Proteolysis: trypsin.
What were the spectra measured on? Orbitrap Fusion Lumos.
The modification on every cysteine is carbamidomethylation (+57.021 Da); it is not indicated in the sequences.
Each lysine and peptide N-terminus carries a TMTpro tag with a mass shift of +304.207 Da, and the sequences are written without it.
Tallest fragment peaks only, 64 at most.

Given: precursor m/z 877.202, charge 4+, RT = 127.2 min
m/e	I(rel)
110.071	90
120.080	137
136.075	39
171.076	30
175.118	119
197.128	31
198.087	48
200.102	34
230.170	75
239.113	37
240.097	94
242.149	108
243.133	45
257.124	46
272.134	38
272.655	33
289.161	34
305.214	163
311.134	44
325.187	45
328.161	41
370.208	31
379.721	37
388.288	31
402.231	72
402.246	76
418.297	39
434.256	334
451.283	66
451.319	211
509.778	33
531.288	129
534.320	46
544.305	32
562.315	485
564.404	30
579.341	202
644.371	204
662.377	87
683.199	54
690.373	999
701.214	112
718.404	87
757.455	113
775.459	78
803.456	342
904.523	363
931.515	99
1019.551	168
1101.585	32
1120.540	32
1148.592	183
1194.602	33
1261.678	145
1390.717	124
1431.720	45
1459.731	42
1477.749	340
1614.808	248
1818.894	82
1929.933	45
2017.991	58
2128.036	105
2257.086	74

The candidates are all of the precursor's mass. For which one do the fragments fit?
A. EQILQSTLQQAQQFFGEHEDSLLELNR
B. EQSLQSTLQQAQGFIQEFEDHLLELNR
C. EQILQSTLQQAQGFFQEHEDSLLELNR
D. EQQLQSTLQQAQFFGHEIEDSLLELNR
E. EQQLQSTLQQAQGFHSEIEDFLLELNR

E, which is EQQLQSTLQQAQGFHSEIEDFLLELNR. For the b and y ions, the match counts are 9 for A, 9 for B, 9 for C, 14 for D and 21 for E.

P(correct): 0.99
Peak labels:
110.071  immonium H
120.080  immonium F
175.118  y1
200.102  int. QA
242.149  int. QL
243.133  int. EI
257.124  int. QQ
272.134  y2-NH3
289.161  y2
305.214  whole tag
328.161  int. QQA
370.208  int. QQL
402.246  y3
434.256  b1
531.288  y4
534.320  a2
544.305  b2-H2O
562.315  b2
644.371  y5
662.377  a3
690.373  b3
757.455  y6
775.459  a4
803.456  b4
904.523  y7
931.515  b5
1019.551  y8
1101.585  b7-H2O
1148.592  y9
1261.678  y10
1390.717  y11
1431.720  b22(2+)
1459.731  y12-H2O
1477.749  y12
1614.808  y13
1818.894  y15
1929.933  y16-NH3
2017.991  y17
2128.036  y18-H2O
2257.086  y19-NH3